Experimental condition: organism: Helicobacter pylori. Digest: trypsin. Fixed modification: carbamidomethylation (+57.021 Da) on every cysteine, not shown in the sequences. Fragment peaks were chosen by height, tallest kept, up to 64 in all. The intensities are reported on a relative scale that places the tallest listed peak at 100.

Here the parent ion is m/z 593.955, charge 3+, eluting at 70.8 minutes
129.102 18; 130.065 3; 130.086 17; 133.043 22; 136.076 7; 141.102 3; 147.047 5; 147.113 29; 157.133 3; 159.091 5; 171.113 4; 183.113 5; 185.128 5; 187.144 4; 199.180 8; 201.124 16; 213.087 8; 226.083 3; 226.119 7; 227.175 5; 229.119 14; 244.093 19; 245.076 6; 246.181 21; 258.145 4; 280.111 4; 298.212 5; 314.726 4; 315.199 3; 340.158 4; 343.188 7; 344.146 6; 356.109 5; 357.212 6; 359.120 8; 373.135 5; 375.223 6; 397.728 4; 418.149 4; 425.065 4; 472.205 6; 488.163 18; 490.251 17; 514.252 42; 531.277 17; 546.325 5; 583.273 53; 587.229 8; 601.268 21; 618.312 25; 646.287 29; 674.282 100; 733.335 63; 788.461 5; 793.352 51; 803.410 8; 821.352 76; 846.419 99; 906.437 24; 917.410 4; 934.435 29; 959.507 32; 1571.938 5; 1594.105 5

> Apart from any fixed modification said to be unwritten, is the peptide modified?
No, none to report.

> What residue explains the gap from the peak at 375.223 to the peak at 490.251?
That is a gap of 115.028, so it matches aspartate (D) (residue mass 115.027).

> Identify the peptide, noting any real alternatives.
RWGNCFIIDQDEVK
Confidence in the match: very high

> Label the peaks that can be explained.
y1 147.11, y2 246.18, y3 375.22, y4 490.25, y5 618.31, y6 733.34, y7 846.42, y8 959.51, b2 343.19, b4 514.25, b5 674.28, b6 821.35, b7 934.44, y1-H2O 129.10, y1-NH3 130.09, y3-H2O 357.21, b7-NH3 917.41, a5 646.29, a6 793.35, a7 906.44, int(II-CO) 199.18, int(ID-CO) 201.12, int(II) 227.18, int(ID) 229.12, int(DQ) 244.09, int(DE) 245.08, int(DEV) 344.15, int(DQD) 359.12, int(QDE) 373.14, int(IDQD) 472.21, int(DQDE) 488.16, immonium C(cam) 133.04, immonium W 159.09

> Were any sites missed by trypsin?
1, namely after R1.

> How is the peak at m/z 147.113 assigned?
m/z 147.113: y1, the last residue (K), charge 1+.

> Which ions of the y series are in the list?
y1, y2, y3, y4, y5, y6, y7 and y8.

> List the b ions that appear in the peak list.
b2, b4, b5, b6 and b7.